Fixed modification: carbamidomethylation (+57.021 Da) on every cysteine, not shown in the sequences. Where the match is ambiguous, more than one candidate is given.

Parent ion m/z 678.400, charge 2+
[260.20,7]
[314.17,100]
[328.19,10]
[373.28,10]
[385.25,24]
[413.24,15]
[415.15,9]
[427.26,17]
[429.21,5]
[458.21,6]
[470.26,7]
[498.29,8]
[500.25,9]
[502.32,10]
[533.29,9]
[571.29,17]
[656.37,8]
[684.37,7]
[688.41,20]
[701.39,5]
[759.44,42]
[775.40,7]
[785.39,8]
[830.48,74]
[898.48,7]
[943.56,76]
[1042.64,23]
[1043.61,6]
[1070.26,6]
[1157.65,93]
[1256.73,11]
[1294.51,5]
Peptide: VVDVLAAWELLK
How sure: 99%
Chemical formula: C65H106N14O17 | Bond coverage: 10 of 11 | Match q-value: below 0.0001 | From protein: PilZ domain-containing protein (MXAN_2649, Q1D905) | Species: Myxococcus xanthus | Precursor neutral mass: 1354.785 Da | Order taken from the database: L11-K12
Fragment assignments:
260.20: y2
373.28: y3
502.32: y4
688.41: y5
759.44: y6
830.48: y7
943.56: y8
1042.64: y9
1157.65: y10
1256.73: y11
314.17: b3
413.24: b4
385.25: a4
328.19: DVL internal
427.26: VDVL internal
429.21: WEL internal

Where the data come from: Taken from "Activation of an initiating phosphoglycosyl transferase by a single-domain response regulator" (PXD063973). The sample analysed here came from Myxococcus xanthus DK 1622. Sample conditions: strain: DK1622 background; material: cells. The sample was digested using trypsin. Peptides were fragmented with HCD and the spectra were recorded on Orbitrap Exploris 480.